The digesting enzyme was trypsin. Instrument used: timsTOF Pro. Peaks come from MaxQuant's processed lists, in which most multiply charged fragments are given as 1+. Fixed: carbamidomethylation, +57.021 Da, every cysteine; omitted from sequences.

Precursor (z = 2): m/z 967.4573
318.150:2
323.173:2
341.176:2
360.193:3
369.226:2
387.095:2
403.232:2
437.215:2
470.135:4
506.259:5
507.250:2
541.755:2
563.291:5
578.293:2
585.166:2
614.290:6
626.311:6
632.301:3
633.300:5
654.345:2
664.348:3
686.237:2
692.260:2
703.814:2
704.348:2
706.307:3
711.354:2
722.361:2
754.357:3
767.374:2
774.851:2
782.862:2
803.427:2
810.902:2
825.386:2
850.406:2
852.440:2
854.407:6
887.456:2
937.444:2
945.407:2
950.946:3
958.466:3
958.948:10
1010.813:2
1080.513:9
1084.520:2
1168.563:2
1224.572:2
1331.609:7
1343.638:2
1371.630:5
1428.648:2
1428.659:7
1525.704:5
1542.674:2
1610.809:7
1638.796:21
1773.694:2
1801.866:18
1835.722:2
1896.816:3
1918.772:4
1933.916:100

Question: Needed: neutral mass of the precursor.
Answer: Take the m/z, subtract 1.00728, multiply what remains by 2, and you get 1932.900 Da.

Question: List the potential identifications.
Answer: KPDVSHGEMVSGFGPIYN
Reliability: 0.99

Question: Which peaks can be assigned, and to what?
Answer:
* 318.150 = internal-MVS
* 323.173 = b3-H2O
* 341.176 = b3
* 506.259 = y4
* 563.291 = y5
* 664.348 = b6
* 704.348 = b7-NH3
* 706.307 = b14-NH3^2+
* 754.357 = b15-H2O^2+
* 767.374 = y7
* 810.902 = b16-H2O^2+
* 850.406 = b8
* 854.407 = y8
* 958.466 = prec-H2O^2+
* 958.948 = prec-NH3^2+
* 1080.513 = b10
* 1084.520 = y10
* 1224.572 = b12
* 1343.638 = a13
* 1371.630 = b13
* 1428.659 = b14
* 1525.704 = b15
* 1610.809 = a16
* 1638.796 = b16
* 1801.866 = b17
* 1933.916 = prec

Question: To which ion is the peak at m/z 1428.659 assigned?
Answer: The ion b14 accounts for m/z 1428.659: the first 14 residues (KPDVSHGEMVSGFG), charge 1+.

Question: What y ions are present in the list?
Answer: y4, y5, y7, y8 and y10.